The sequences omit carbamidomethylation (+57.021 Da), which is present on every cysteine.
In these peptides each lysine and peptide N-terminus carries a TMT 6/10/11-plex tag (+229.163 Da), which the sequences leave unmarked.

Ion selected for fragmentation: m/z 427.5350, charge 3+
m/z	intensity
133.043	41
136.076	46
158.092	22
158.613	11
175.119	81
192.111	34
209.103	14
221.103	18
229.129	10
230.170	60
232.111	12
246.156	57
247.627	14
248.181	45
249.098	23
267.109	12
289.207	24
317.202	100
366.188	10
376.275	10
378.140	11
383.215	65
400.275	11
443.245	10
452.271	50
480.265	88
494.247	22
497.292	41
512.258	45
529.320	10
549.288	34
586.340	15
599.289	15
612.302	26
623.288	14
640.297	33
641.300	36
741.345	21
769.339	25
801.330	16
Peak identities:
b1 317.202
b2 480.265
y1 175.119
y3 383.215
whole tag 230.170
y2 246.156
a2 452.271
imm. Y 136.076
y4 512.258
imm. C(cam) 133.043
y5 641.300
y3++ 192.111
b3 640.297
a3 612.302
b4 769.339
a1 289.207
int(EH-H2O) 249.098
y1-NH3 158.092
y4-H2O 494.247
a4 741.345
y6 801.330
y5-H2O 623.288
y4-H2O++ 247.627
int(HA) 209.103
int(EH) 267.109
y3-NH3 366.188
y2-NH3 229.129
Best match: SYCEEHAR
P(correct): 99%
Modified residues: only the fixed ones
Chemical formula: C50[13C]4H82N15[15N]O18S
Mass error: +1.0 ppm
Backbone bonds with an ion: 7 of 7
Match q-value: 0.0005
From protein: Guanine nucleotide-binding protein G(I)/G(S)/G(O) subunit gamma-12 (GNG12, Q9UBI6)
Species: Homo sapiens
Precursor neutral mass: 1279.583 Da

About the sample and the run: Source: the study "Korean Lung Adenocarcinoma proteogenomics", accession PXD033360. The sample comes from Homo sapiens. The proteins were cleaved with trypsin. Acquired on Q Exactive with HCD.